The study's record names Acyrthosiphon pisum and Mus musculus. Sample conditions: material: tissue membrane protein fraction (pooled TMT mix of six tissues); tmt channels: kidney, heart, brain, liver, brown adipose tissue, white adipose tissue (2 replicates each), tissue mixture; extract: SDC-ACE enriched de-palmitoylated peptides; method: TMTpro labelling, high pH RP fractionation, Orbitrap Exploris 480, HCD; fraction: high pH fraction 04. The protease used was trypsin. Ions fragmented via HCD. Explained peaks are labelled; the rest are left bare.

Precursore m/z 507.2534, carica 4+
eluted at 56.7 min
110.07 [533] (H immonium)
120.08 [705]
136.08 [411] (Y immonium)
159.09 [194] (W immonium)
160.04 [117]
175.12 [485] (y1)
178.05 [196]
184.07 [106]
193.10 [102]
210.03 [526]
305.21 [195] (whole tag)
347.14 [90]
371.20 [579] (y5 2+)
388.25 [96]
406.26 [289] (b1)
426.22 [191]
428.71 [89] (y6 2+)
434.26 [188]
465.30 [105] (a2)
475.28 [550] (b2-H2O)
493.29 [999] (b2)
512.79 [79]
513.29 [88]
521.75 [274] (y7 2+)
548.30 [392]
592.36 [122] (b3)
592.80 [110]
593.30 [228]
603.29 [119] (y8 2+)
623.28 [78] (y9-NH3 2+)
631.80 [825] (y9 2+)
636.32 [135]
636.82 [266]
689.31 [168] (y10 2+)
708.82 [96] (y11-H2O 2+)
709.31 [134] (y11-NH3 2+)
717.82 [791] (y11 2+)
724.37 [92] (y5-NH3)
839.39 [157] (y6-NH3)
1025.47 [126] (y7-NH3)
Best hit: (tmtpro)-TSVGDGYWDLRC(cam)HR 0.99
Modifications: a TMTpro tag on the N-terminus and carbamidomethylation on C12
Molecular formula: C81[13C]7H133N25[15N]2O26S
Calculated mass: 2024.9811 Da
Mass error: +1.7 ppm
Backbone bonds with an ion: 10 of 13
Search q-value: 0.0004
Protein match: Diacylglycerol O-acyltransferase 1 (Dgat1, Q9Z2A7)
Residues: 66-79
Order not shown by the fragments: L10-H13